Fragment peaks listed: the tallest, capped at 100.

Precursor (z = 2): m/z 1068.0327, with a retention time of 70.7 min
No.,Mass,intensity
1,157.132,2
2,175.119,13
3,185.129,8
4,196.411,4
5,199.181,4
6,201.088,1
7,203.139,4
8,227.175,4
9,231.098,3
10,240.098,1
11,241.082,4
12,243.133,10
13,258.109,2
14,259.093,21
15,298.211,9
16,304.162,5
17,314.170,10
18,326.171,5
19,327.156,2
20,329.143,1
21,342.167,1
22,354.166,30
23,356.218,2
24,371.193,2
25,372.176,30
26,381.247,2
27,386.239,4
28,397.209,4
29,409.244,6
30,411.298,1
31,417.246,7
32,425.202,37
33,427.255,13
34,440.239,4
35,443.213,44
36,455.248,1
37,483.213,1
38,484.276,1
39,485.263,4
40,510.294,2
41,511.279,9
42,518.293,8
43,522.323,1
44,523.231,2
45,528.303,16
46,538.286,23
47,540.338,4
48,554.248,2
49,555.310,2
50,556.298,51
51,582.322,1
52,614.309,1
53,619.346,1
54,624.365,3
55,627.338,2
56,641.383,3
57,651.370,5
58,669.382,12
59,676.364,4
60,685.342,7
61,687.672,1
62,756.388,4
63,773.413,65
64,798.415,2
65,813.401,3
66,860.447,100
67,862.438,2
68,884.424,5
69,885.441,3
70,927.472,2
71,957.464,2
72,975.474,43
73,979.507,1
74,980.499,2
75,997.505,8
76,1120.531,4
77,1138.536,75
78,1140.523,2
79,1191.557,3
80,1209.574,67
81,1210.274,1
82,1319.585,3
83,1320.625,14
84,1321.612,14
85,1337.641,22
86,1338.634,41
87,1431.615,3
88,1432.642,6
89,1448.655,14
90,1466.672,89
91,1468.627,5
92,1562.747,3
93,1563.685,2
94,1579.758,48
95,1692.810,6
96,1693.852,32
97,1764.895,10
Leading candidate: EELALIEQAYDSPGTTLER - confident, 99%
Modified residues: none
Elemental formula: C92H147N23O35
Theoretical neutral mass: 2134.0430 Da
Matched intensity: 79%
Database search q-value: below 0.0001
Taxon: Sordaria macrospora
Neutral mass: 2134.051 Da
Stretches of unproven order: none
Explained peaks:
860.447 y8
1466.672 y13
1138.536 y10
1209.574 y11
773.413 y7
556.298 b5
1579.758 y14
443.213 b4
975.474 y9
425.202 b4-H2O
354.166 b3-H2O
372.176 b3
538.286 b5-H2O
1337.641 y12
259.093 b2
528.303 a5
1448.655 y13-H2O
427.255 ELAL internal
175.119 y1
669.382 b6
314.170 ELA internal
243.133 EL internal
298.211 LAL internal
185.129 LA internal
518.293 y4
417.246 y3
304.162 y2
651.370 b6-H2O
227.175 LI internal
1120.531 y10-H2O
756.388 y7-NH3
241.082 b2-H2O
199.181 LI-CO internal
676.364 y6
1191.557 y11-H2O
641.383 a6
231.098 a2
371.193 IEQ internal
157.132 LA-CO internal
957.464 y9-H2O
980.499 b9-NH3
258.109 EQ internal
356.218 LIE internal
979.507 b9-H2O
240.098 EQ-H2O internal
619.346 y5
329.143 EQA internal
484.276 LIEQ internal
411.298 LALI internal

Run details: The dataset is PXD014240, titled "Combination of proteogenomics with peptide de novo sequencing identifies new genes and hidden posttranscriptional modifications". The analysed material came from Sordaria macrospora. Sample details: strain: R19027 (wild type); genotype: wild type; genome: PRJNA391581; material: mycelium; time: 7 days; medium: BMM liquid medium; method: trypsin digestion, pH 8. Proteins were proteolysed with trypsin.